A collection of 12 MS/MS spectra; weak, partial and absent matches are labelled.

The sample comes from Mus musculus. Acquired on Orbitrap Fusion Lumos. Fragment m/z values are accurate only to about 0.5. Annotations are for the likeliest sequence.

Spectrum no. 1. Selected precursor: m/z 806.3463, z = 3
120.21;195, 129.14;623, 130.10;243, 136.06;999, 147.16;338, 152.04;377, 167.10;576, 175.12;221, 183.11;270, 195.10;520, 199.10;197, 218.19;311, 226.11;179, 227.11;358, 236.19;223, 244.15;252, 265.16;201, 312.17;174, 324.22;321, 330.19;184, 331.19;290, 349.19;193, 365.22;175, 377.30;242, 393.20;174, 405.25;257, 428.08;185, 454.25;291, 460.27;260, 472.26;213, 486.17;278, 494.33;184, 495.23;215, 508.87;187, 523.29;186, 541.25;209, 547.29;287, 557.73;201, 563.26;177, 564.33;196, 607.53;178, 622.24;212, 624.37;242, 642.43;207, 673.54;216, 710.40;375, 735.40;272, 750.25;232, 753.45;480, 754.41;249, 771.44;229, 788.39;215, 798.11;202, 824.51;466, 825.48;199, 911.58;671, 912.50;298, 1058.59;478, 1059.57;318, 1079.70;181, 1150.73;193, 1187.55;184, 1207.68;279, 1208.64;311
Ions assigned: immonium F at 120.21, y1-H2O at 129.14, immonium Y at 136.06, y1 at 147.16, y2 at 218.19, y3 or a3 at 331.19, y4 at 460.27, b4 at 472.26, b5-H3PO4 at 541.25, y5 at 547.29, b5-NH3 at 622.24, b6-H3PO4 at 642.43, y6 at 710.40, b7-H3PO4 at 771.44, b13-H2O^2+ at 788.39, y7 at 824.51, y7 iso1 at 825.48, y8 at 911.58, y8 iso1 at 912.50, y9 at 1058.59, y9 iso1 at 1059.57, y10 at 1187.55
Call: ETKLS(+79.97)TEPS(+79.97)PEFSNYSEIAK (prob. 0.65) / ETKLST(+79.97)EPS(+79.97)PEFSNYSEIAK (prob. 0.20) / ET(+79.97)KLSTEPS(+79.97)PEFSNYSEIAK (prob. 0.10)
The doubt is over which residue is modified.

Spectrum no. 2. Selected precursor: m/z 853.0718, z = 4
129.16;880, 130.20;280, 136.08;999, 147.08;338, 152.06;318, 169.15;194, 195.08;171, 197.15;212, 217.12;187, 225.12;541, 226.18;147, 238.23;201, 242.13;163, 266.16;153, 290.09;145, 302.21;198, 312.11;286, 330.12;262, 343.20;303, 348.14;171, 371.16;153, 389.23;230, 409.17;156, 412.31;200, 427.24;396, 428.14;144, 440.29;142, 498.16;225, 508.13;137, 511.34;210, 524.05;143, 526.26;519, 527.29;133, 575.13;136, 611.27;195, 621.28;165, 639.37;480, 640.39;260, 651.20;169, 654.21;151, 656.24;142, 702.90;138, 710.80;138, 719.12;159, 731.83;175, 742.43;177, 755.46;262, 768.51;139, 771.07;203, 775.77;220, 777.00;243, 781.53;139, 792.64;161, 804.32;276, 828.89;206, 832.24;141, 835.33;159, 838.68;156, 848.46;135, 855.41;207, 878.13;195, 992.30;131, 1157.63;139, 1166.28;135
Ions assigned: y1-H2O at 129.16, y1 at 147.08, a2 at 197.15, b2 at 225.12, b3 at 312.11, y3 at 343.20, b4-H2O at 409.17, y4-H3PO4 at 412.31, b4 at 427.24, b4 iso1 at 428.14, y5-H3PO4 at 511.34, b5 at 526.26, b5 iso1 at 527.29, b6-H2O at 621.28, b6 at 639.37, precursor-H3PO4^4+ at 828.89, b15-H3PO4^2+ at 848.46, y8-H3PO4 at 855.41
Call: HSSDVLKEES(+79.97)EDDQNHS(+79.97)DEDNTEVS(+79.97)PVK (prob. 0.95)

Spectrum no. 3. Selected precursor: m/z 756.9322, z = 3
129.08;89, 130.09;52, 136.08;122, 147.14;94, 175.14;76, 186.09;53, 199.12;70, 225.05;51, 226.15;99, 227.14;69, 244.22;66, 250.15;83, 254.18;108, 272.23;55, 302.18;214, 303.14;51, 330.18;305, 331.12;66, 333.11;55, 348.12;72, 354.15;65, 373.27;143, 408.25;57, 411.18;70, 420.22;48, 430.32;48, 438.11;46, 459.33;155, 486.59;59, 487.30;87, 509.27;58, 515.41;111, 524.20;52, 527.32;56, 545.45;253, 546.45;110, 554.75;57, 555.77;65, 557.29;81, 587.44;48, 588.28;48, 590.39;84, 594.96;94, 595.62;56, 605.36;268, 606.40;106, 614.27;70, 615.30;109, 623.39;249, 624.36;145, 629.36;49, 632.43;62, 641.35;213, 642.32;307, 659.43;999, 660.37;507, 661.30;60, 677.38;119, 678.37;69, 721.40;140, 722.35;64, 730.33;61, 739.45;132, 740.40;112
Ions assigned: no ion series assigned
Call: not identified

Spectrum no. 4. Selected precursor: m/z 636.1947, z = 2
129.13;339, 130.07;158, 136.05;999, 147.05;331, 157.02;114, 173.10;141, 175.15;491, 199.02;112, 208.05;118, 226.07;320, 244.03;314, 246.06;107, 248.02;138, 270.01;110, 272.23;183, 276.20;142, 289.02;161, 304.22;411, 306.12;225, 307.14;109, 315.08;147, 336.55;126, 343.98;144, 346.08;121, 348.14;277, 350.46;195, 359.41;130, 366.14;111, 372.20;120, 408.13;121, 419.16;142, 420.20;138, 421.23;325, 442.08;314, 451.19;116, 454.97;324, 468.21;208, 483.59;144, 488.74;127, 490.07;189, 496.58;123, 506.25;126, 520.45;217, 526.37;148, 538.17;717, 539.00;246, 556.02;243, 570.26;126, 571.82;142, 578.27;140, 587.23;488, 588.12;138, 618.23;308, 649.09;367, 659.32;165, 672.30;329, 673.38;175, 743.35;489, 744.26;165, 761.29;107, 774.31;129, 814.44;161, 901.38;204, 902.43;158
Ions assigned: b2-H3PO4 or y1-H2O at 157.02, y1 at 175.15, b3-H3PO4 at 244.03, y2 at 304.22, b4-H3PO4 at 315.08, y3 at 419.16, precursor-H3PO4^2+ at 587.23, y7-H3PO4 at 761.29
Call: S(+79.97)SSAASS(+79.97)DDER (prob. 0.25) / S(+79.97)SSAAS(+79.97)SDDER (prob. 0.20) / SS(+79.97)SAAS(+79.97)SDDER (prob. 0.15) / SS(+79.97)SAASS(+79.97)DDER (prob. 0.15)
The doubt is over which residue is modified.

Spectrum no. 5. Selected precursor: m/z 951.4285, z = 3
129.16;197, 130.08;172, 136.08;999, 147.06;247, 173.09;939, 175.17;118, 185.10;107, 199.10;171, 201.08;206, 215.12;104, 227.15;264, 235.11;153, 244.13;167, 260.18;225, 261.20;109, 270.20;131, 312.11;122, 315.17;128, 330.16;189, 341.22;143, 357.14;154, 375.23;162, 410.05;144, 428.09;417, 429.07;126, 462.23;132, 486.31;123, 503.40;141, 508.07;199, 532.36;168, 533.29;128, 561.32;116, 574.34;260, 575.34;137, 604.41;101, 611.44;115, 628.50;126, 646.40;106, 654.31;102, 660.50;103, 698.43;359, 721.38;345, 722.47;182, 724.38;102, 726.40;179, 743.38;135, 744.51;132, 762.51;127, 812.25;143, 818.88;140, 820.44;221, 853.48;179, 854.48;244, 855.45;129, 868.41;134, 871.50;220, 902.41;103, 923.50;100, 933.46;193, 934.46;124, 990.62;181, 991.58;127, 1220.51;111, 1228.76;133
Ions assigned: y1 at 147.06, a2 at 173.09, b2 at 201.08, y2 at 260.18, a3 at 270.20, y3 at 375.23, y4 at 503.40, y5 at 574.34, b10^2+ at 611.44, y6 at 721.38, y6 iso1 at 722.47, b12-H2O^2+ at 743.38, y7 at 820.44, y8 at 933.46, y8 iso1 at 934.46, y9 at 990.62, y9 iso1 at 991.58, y11 at 1220.51
Call: SLPELDRDKS(+79.97)DS(+79.97)ETEGLVFAQDLK (prob. 0.40) / S(+79.97)LPELDRDKSDS(+79.97)ETEGLVFAQDLK (prob. 0.25) / S(+79.97)LPELDRDKS(+79.97)DSETEGLVFAQDLK (prob. 0.15) / SLPELDRDKS(+79.97)DSET(+79.97)EGLVFAQDLK (prob. 0.10)
The doubt is over which residue is modified.

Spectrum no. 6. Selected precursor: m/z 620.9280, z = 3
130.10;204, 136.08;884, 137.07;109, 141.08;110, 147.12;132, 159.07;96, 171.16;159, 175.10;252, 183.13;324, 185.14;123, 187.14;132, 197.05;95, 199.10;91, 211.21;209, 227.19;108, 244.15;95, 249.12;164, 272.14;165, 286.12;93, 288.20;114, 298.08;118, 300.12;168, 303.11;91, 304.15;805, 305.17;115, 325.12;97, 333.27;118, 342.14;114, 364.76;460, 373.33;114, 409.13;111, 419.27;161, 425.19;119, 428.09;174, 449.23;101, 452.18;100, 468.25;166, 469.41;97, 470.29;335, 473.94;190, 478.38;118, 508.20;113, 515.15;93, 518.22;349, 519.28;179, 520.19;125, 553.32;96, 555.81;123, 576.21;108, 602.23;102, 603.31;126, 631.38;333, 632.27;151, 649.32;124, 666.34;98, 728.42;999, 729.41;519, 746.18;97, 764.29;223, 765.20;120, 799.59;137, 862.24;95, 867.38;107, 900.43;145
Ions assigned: b2-H3PO4 at 171.16, y1 at 175.10, y2-H2O at 286.12, y2 at 304.15, y6^2+ at 364.76, y3 at 419.27, y4 at 518.22, y5 at 631.38, y5 iso1 at 632.27, y6 at 728.42, y6 iso1 at 729.41, b7-H3PO4 at 764.29, b7-H3PO4 iso1 at 765.20, b7 at 862.24, y8 at 900.43
Call: ST(+79.97)PT(+79.97)AEDVTAPLVDER (prob. 0.60) / S(+79.97)TPT(+79.97)AEDVTAPLVDER (prob. 0.20) / S(+79.97)T(+79.97)PTAEDVTAPLVDER (prob. 0.15)
The doubt is over which residue is modified.

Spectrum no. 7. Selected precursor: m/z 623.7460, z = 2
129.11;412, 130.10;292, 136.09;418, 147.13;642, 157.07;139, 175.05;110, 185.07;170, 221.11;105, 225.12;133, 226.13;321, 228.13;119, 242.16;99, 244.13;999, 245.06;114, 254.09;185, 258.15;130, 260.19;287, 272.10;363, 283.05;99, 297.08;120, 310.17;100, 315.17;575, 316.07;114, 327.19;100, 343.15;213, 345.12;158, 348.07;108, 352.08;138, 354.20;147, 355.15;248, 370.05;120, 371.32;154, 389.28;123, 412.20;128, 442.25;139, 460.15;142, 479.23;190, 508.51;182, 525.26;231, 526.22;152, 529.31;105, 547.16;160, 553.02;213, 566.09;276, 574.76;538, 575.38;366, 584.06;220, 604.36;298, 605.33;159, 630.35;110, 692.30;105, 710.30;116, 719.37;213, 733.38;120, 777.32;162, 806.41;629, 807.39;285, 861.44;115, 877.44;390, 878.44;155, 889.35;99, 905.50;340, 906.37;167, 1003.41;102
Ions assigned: y1-H2O at 129.11, y1 at 147.13, b2-H3PO4 at 185.07, y2-H2O at 242.16, y2 at 260.19, b3-H3PO4 at 272.10, b2 at 283.05, b4-H3PO4 at 343.15, b3-H2O at 352.08, b3 at 370.05, y3 at 389.28, precursor-H3PO4^2+ at 574.76, y5 at 604.36, y6 at 719.37, y7 at 806.41, y7 iso1 at 807.39, y8 at 877.44, y8 iso1 at 878.44, b9-H3PO4 at 889.35
Call: S(+79.97)DSASDSQEIK (prob. 0.95)

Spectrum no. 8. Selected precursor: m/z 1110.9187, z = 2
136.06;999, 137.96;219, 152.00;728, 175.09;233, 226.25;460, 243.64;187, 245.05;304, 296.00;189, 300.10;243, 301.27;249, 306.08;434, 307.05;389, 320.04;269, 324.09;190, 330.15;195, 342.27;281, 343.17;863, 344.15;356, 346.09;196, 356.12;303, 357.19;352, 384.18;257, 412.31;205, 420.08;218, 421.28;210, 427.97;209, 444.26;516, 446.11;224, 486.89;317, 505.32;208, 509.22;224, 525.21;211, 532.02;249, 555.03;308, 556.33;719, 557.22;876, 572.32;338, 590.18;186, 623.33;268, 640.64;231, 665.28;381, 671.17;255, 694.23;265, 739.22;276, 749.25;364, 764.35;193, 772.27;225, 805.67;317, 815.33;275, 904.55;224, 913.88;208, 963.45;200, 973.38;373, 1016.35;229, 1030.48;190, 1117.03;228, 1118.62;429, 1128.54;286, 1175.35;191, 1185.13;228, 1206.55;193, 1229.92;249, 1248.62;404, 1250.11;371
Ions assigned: no ion series assigned
Call: unassigned

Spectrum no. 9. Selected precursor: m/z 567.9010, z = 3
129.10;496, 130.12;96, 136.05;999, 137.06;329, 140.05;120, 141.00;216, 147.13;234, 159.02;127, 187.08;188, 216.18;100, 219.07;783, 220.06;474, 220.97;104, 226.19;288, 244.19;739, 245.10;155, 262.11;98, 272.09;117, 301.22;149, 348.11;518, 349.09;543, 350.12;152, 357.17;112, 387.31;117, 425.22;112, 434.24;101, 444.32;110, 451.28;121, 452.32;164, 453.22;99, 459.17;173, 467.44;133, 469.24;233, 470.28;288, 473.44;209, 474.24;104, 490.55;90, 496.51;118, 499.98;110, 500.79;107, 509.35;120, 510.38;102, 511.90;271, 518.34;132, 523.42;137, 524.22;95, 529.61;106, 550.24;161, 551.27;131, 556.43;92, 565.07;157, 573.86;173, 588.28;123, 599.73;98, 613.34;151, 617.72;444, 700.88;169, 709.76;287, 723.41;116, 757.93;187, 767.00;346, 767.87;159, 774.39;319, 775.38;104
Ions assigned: y1-H2O at 129.10, y1 at 147.13, b2 at 187.08, y2-H2O at 226.19, y2 at 244.19, y9^2+ at 509.35, y10^2+ at 573.86, y5 at 588.28, y11^2+ at 617.72, y14-H3PO4^2+ at 767.00, y7 at 774.39, y7 iso1 at 775.38
Call: ADS(+79.97)DSEDKGEESKPK (prob. 0.85) / ADSDS(+79.97)EDKGEESKPK (prob. 0.10)
The doubt is over which residue is modified.

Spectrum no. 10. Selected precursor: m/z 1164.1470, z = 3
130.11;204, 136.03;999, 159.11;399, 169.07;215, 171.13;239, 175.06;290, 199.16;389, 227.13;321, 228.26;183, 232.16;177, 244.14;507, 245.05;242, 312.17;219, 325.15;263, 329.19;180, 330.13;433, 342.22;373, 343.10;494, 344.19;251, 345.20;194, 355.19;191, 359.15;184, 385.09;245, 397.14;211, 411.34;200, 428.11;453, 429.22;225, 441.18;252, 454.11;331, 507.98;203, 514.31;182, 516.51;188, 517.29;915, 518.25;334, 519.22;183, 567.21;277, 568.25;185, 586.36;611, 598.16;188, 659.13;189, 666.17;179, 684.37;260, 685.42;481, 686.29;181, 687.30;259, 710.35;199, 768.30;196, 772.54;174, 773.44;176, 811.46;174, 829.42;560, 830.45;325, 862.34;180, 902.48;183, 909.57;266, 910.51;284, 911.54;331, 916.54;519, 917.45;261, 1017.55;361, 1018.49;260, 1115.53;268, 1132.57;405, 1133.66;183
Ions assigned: no ion series assigned
Call: unidentified

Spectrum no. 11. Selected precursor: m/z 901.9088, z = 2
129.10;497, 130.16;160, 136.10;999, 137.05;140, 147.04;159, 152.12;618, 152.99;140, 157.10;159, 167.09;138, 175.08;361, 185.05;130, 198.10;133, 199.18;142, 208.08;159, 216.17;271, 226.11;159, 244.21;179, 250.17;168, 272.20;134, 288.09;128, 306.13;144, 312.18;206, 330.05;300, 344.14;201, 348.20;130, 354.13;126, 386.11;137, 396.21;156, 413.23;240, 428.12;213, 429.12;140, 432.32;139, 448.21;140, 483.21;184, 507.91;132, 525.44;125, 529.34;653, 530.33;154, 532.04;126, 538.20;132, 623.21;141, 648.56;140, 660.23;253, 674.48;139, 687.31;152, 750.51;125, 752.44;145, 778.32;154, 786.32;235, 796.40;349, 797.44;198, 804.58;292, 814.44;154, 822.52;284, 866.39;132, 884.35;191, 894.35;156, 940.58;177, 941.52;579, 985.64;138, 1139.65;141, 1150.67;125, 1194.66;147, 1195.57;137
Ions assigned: y1-H2O at 157.10, y1 at 175.08, b2-H2O at 198.10, b2-NH3 at 199.18, b2 at 216.17, y2 at 288.09, b3 at 344.14, b4-H3PO4 at 413.23, y4 at 432.32, a4 at 483.21, y5 at 529.34, y5 iso1 at 530.33, b6-H3PO4 at 623.21, y8-H3PO4 at 796.40, y8 at 894.35, y12-H3PO4 at 1194.66
Call: SKQS(+79.97)PISTPTS(+79.97)PGSLR (prob. 0.50) / SKQS(+79.97)PIST(+79.97)PTSPGSLR (prob. 0.30) / SKQS(+79.97)PIS(+79.97)TPTSPGSLR (prob. 0.10)
The doubt is over which residue is modified.

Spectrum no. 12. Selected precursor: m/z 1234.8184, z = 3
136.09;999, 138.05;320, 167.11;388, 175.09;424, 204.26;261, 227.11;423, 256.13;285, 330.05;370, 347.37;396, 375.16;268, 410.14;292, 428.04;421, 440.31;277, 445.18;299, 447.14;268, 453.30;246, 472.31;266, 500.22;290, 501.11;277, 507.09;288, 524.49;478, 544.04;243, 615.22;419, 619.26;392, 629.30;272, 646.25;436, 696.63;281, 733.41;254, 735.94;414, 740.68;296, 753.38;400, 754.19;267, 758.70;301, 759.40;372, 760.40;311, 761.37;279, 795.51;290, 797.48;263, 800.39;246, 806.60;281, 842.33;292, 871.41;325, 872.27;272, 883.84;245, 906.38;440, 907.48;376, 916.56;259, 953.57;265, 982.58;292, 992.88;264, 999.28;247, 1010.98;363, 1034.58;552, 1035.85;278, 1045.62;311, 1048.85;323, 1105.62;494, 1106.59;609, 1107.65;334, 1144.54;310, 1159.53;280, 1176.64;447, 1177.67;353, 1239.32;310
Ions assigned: no ion series assigned
Call: unknown